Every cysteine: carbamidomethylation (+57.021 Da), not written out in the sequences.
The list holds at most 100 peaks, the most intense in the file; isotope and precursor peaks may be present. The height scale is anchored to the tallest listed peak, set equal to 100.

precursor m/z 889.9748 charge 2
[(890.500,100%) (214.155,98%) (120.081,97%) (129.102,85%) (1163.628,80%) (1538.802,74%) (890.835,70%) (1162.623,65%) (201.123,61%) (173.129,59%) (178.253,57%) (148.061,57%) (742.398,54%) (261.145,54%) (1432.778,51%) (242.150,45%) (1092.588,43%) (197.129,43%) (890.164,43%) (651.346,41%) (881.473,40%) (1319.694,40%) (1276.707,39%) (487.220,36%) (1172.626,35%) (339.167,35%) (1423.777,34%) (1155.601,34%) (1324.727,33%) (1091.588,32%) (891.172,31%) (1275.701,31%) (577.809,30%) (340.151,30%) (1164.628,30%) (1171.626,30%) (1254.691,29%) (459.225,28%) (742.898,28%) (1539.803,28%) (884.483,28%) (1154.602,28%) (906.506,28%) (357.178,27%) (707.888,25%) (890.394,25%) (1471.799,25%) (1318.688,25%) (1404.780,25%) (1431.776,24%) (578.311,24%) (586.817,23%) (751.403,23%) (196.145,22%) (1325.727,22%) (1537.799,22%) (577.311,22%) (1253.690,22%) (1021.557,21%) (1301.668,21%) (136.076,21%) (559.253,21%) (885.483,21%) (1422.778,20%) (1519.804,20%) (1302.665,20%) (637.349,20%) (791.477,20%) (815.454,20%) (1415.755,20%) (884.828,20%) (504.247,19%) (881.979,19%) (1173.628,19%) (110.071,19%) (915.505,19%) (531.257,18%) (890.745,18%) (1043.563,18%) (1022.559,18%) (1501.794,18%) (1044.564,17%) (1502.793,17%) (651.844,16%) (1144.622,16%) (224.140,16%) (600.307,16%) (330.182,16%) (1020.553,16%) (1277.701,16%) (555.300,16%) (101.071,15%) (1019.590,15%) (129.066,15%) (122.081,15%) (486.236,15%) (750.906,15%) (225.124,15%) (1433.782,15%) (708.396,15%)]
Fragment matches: 148.061 [y(1)], 261.145 [y(2)], 1020.553 [y(8)], 1091.588 [y(9)], 1162.623 [y(10)], 1275.701 [y(11)], 1422.778 [y(12)], 1537.799 [y(13)], 242.150 [b(2)], 357.178 [b(3)], 504.247 [b(4)], 915.505 [b(8)], 1043.563 [b(9)], 1171.626 [b(10)], 1318.688 [b(11)], 1431.776 [b(12)], 1144.622 [y(10)-H2O], 1404.780 [y(12)-H2O], 1519.804 [y(13)-H2O], 224.140 [b(2)-H2O], 225.124 [b(2)-NH3], 339.167 [b(3)-H2O], 340.151 [b(3)-NH3], 486.236 [b(4)-H2O], 487.220 [b(4)-NH3], 600.307 [b(5)-NH3], 1154.602 [b(10)-NH3], 577.311 [b(10)-H2O²⁺], 577.809 [b(10)-NH3²⁺], 1301.668 [b(11)-NH3], 1501.794 [b(13)-NH3], 750.906 [b(13)-H2O²⁺], 751.403 [b(13)-NH3²⁺], 101.071 [a(1)], 214.155 [a(2)], 881.473 [precursor-NH3²⁺], 173.129 [int(LS-CO)], 201.123 [int(LS)], 120.081 [immonium F], 578.311 [b(10)-NH3²⁺ isotope], 881.979 [precursor-NH3²⁺ isotope], 1044.564 [b(9) isotope], 1155.601 [b(10)-NH3 isotope], 1163.628 [y(10) isotope], 1164.628 [y(10) 2nd isotope], 1172.626 [b(10) isotope], 1173.628 [b(10) 2nd isotope], 1276.707 [y(11) isotope], 1277.701 [y(11) 2nd isotope], 1302.665 [b(11)-NH3 isotope], 1423.777 [y(12) isotope], 1502.793 [b(13)-NH3 isotope]
Possible peptides:
#1 QIDFLAARQQFLSLE (firm, 99%)
Precursor mass error: -0.7 ppm
Matched intensity: 53%
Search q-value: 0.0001
From protein: Mitotic interactor and substrate of PLK1 (MISP, Q8IVT2)
Residues: 190-204
Order not fixed by the main ion series: Q1-I2

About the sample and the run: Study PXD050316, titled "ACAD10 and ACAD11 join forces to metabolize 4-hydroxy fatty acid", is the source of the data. Organism: Homo sapiens. The study examines how ACAD10 and ACAD11 metabolize 4-hydroxy fatty acids and how ACAD10 is internally cleaved during maturation. This dataset contains proteomic analysis of HA-tagged ACAD10 pulled down from HepG2 cells, used to map the internal cleavage site of ACAD10 by searching with trypsin or GluC (semi-specific) digestion settings. The sample: material: cell lysate affinity pull-down; extract: anti-HA pull-down. Enzymatic digestion was performed using Glu-C. Setup: Orbitrap Fusion Lumos, HCD.